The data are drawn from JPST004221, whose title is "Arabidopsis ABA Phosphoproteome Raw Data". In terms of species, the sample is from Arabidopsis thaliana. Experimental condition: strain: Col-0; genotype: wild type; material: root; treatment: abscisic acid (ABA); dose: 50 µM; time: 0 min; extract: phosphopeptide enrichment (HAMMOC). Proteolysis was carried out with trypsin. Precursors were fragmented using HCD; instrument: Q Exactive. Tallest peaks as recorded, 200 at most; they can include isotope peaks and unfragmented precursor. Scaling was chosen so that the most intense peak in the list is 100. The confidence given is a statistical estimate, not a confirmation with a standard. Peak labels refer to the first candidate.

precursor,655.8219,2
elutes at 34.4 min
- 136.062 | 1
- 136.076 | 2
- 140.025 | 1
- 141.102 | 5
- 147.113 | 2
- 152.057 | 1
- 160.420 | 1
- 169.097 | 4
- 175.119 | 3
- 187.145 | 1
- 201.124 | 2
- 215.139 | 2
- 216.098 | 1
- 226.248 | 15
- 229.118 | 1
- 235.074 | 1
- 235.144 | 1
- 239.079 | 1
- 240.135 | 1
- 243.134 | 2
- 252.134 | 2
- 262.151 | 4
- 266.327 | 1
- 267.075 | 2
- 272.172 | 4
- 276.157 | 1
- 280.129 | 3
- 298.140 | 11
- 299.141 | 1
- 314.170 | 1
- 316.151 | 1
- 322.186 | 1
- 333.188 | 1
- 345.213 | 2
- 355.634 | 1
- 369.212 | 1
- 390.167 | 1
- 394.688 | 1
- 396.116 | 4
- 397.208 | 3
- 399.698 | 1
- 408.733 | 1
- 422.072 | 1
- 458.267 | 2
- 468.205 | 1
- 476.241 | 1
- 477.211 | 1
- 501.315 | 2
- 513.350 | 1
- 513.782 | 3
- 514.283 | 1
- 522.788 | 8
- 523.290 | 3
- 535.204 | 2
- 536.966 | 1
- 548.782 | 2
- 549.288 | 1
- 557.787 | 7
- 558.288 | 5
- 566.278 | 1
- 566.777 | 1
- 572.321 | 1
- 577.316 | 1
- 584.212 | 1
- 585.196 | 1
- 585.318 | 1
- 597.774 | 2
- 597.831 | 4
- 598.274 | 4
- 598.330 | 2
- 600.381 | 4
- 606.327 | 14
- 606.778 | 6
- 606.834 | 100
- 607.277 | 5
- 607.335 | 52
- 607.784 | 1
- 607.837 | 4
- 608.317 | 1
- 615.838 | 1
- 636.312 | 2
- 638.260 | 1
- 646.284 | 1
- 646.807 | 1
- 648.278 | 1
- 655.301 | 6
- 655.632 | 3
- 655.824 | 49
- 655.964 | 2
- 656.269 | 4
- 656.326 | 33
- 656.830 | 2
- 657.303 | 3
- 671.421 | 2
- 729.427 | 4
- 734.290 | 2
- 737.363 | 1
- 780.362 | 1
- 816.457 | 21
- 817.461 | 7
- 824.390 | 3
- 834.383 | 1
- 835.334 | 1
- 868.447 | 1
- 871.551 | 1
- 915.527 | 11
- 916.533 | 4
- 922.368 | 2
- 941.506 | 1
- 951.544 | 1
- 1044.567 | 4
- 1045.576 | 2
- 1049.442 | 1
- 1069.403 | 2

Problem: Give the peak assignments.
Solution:
606.834,p-98^2+
607.335,p-98^2+ M+1
655.824,p^2+
656.326,p^2+ M+1
816.457,y7
915.527,y8
298.140,b3-98
522.788,y9^2+
817.461,y7 M+1
600.381,y5
916.533,y8 M+1
1044.567,y9
169.097,b2-98
396.116,b3
607.837,p-98^2+ M+2
729.427,y6
397.208,b4-98
513.782,y9-18^2+
523.290,y9^2+ M+1
1045.576,y9 M+1
267.075,b2
147.113,y1
345.213,y3
201.124,int. VE-28
501.315,y4
656.830,p^2+ M+2
458.267,y8^2+
514.283,y9-18^2+ M+1
572.321,y10^2+
239.079,a2
408.733,y7^2+
868.447,b8-98
316.151,int. EVS
299.141,b3-98 M+1
229.118,int. VE

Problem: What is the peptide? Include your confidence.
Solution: S(ph)VEVSEVRPTK, near certain, 99%

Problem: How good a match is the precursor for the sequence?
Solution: m/z calculated: 655.8212. Resulting error: +1.0 ppm.